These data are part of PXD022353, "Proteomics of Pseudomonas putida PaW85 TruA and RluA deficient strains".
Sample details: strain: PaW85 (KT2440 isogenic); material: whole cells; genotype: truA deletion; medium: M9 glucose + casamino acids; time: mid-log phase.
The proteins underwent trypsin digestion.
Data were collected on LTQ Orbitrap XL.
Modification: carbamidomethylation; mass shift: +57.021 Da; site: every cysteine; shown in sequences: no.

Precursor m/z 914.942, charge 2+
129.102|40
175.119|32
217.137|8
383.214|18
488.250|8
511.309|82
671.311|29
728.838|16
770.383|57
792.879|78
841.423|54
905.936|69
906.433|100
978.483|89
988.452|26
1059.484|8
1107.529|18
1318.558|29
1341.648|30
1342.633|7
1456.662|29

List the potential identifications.
MLKDSFEHAGSDKHAR
Assignment confidence: secure, 99%

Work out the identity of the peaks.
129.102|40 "unknown"
175.119|32 "y1"
217.137|8 "a2"
383.214|18 "y3"
488.250|8 "b4"
511.309|82 "y4"
671.311|29 "y12^2"
728.838|16 "y13^2"
770.383|57 "y7"
792.879|78 "y14^2"
841.423|54 "y8"
905.936|69 "prec-18^2"
906.433|100 "prec-17^2"
978.483|89 "y9"
988.452|26 "b8"
1059.484|8 "b9"
1107.529|18 "y10"
1318.558|29 "b12"
1341.648|30 "y12"
1342.633|7 "unknown"
1456.662|29 "y13"